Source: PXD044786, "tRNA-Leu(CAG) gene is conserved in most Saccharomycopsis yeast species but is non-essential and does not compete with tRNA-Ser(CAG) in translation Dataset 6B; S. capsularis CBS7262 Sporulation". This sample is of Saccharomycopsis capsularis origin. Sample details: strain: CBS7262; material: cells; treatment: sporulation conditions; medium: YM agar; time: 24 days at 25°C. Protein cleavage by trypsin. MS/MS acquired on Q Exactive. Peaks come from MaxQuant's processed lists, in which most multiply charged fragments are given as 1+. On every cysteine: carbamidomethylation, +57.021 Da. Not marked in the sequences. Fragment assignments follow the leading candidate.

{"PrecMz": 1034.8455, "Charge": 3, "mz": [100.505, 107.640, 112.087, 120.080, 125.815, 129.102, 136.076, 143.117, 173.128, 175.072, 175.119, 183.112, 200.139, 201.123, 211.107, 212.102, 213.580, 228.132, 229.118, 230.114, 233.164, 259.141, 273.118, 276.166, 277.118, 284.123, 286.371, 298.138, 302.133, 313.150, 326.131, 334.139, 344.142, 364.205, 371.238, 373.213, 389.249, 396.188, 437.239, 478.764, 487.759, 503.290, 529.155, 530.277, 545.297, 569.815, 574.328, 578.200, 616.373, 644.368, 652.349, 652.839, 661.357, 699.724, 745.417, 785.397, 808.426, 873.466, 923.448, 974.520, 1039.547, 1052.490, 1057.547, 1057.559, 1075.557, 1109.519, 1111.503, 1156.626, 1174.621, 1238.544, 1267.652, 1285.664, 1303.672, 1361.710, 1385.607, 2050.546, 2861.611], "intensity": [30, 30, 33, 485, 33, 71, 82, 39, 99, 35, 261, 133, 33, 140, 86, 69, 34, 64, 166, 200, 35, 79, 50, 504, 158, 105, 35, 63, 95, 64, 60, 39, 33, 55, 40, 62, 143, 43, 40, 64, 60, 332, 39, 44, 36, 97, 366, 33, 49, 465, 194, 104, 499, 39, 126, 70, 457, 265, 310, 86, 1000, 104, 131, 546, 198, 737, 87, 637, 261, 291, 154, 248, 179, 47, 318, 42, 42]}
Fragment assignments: y1 175.119 | y2 276.166 | y3 389.249 | y4 503.290 | y5 574.328 | y6 661.357 | y7 808.426 | y8 923.448 | y9 1052.490 | y10 1109.519 | y11 1238.544 | y12 1385.607 | b3 371.238 | b5 545.297 | b6 644.368 | b7 745.417 | b7++ 373.213 | b8 873.466 | b8++ 437.239 | b9 974.520 | b9++ 487.759 | b10 1075.557 | b11 1174.621 | b12 1303.672 | b12++ 652.349 | y2-NH3 259.141 | b7-H2O++ 364.205 | b9-H2O++ 478.764 | b10-H2O 1057.559 | b11-H2O 1156.626 | b12-H2O 1285.664 | a6 616.373 | int(LS-CO) 173.128 | int(LS-H2O) 183.112 | int(NI-CO) 200.139 | int(LS) 201.123 | int(VE-H2O) 211.107 | int(TQ-H2O) 212.102 | int(NI) 228.132 | int(VE) 229.118 | int(TQ) 230.114 | int(SAN) 273.118 | int(FE) 277.118 | int(VDS-H2O) 284.123 | int(VDS) 302.133 | int(EVD-H2O) 326.131 | int(FEG) 334.139 | int(EVD) 344.142 | imm R-NH3 112.087 | imm F 120.080
Plausible peptides: {"RTLSSVTQTTVEVDSLFEGEDFSANITR": "99%"}
Mods: none | Molecular formula: C132H212N36O50 | Calculated mass: 3101.5153 Da | Precursor error: -0.2 ppm | Share of listed intensity explained: 80% | Cleavages seen: 21 of 27 | Protein match: non-chaperonin molecular chaperone ATPase (DASC09_016830, A0AAV5QHV0) | Protein positions: 272-299 | Residues whose order the peaks leave open: R1-L3, V13-L16